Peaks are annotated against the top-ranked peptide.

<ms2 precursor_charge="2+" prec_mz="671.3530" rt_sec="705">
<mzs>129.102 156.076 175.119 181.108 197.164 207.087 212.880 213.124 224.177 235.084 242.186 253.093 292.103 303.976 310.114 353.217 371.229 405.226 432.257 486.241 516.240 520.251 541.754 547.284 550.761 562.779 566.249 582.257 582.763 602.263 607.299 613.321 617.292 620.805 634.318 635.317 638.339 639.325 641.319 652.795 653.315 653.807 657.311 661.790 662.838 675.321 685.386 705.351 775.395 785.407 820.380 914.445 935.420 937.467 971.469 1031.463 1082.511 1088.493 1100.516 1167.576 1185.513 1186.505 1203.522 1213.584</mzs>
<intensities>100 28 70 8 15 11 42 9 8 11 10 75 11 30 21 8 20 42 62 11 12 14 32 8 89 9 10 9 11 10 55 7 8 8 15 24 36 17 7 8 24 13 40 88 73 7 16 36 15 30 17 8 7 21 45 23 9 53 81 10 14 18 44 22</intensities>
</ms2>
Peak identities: 175.119: y1, 405.226: y3, 520.251: y4, 657.311: y5, 785.407: y6, 914.445: y7, 971.469: y8, 486.241: y8²⁺, 1100.516: y9, 550.761: y9²⁺, 1213.584: y10, 607.299: y10²⁺, 242.186: b2, 371.229: b3, 685.386: b6, 937.467: b8, 1167.576: b10, 1082.511: y9-H2O, 541.754: y9-H2O²⁺, 224.177: b2-H2O, 353.217: b3-H2O, 662.838: parent-NH3²⁺, 253.093: internal HD
Interpretation: KIEGEKHDMVR
Reliability: 0.99
Mods: none; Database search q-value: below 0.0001; Protein's organism: Homo sapiens; Residues the ladder does not order: M9-V10

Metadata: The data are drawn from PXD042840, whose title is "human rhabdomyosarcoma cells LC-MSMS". Sampled organism(s): Homo sapiens. Experimental condition: strain: RD cell line; EV-A71 strain H; material: cells; medium: DMEM with 2% FBS; treatment: EV-A71 infection + vehicle (PBS); dose: MOI 0.01; time: 24 h. Protease: trypsin. Fragmentation: HCD; instrument: Q Exactive HF.